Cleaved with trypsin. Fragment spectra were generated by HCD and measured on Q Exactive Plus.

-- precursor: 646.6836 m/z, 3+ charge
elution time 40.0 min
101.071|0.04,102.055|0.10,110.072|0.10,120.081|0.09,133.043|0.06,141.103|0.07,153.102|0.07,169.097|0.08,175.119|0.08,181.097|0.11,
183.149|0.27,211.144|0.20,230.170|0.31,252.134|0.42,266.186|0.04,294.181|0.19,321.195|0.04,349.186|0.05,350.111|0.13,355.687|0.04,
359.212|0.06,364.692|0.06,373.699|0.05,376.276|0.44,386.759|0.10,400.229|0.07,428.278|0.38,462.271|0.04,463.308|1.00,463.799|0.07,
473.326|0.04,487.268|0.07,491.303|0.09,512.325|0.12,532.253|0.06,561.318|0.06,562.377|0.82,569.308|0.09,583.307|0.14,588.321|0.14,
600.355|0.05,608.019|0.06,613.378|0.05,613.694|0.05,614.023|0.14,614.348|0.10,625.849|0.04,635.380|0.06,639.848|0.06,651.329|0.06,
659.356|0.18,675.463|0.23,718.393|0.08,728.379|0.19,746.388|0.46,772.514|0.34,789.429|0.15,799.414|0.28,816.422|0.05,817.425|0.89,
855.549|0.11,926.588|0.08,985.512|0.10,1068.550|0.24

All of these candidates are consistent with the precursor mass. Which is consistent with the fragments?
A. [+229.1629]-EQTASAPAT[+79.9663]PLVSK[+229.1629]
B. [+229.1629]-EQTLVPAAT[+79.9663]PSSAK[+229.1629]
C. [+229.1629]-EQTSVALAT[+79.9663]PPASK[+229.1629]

Answer A: [+229.1629]-EQTASAPAT[+79.9663]PLVSK[+229.1629].

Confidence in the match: confident, 99%
Explained peaks:
y1 376.276
y2 463.308
y3 562.377
y4 675.463
y5 772.514
y5++ 386.759
y8++ 561.318
b1 359.212
b2 487.268
b3 588.321
b4 659.356
b5 746.388
b6 817.425
b8 985.512
y6-H3PO4 855.549
y6-H3PO4++ 428.278
y7-H3PO4 926.588
y7-H3PO4++ 463.799
y8-H3PO4++ 512.325
b5-H2O 728.379
b6-H2O 799.414
b9-H3PO4 1068.550
a5 718.393
a6 789.429
precursor-H3PO4+++ 614.023
int. AP-CO 141.103
int. AP 169.097
int. PL-CO 183.149
int. PL 211.144
int. PAT[+79.9663] 350.111
immonium Q 101.071
immonium E 102.055
whole tag 230.170